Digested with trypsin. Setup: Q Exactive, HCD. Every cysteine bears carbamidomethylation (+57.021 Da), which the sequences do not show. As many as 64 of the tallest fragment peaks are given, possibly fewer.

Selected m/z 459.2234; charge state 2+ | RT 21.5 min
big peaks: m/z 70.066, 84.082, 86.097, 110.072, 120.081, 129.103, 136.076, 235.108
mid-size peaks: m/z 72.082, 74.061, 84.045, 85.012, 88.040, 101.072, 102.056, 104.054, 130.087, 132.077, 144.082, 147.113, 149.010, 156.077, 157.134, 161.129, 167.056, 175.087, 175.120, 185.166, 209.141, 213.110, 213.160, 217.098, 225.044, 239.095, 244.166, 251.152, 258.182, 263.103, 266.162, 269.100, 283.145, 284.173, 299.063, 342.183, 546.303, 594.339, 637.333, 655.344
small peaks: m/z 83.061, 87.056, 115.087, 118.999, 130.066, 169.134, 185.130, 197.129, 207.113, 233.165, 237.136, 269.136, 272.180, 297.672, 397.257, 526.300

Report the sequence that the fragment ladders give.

Precursor m/z = 459.2234, charge = 2+, neutral mass = 916.432 Da.

The y ladder begins at 19.018 (water plus a proton) and is read from the C-terminus:
y1 147.113: +128.095 = K
y2 284.173: +137.060 = H
y3 397.257: +113.084 = L/I
y4 526.300: +129.043 = E
y5 655.344: +129.044 = E
The gap from the last y ion to the whole peptide (MH+) is 262.10, which corresponds to tentatively D + F, or M + M, order unknown

The steps fix <262.10>EELHK, where a mass stands for residues that they leave open. Read L as L or I.

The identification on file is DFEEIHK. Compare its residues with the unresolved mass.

Gap 262.10 -> DF (262.095)
The peptide's calculated mass is 916.429 Da.

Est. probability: 98%
Matched peaks: 84.045 (immonium E-H2O); 84.082 (immonium K-NH3); 86.097 (immonium L/I); 88.040 (a1); 102.056 (immonium E); 110.072 (immonium H); 120.081 (immonium F); 129.103 (y1-H2O); 130.087 (y1-NH3); 147.113 (y1); 235.108 (a2); 251.152 (int. IH); 263.103 (b2); 266.162 (y2-H2O); 284.173 (y2); 397.257 (y3); 526.300 (y4); 637.333 (y5-H2O); 655.344 (y5)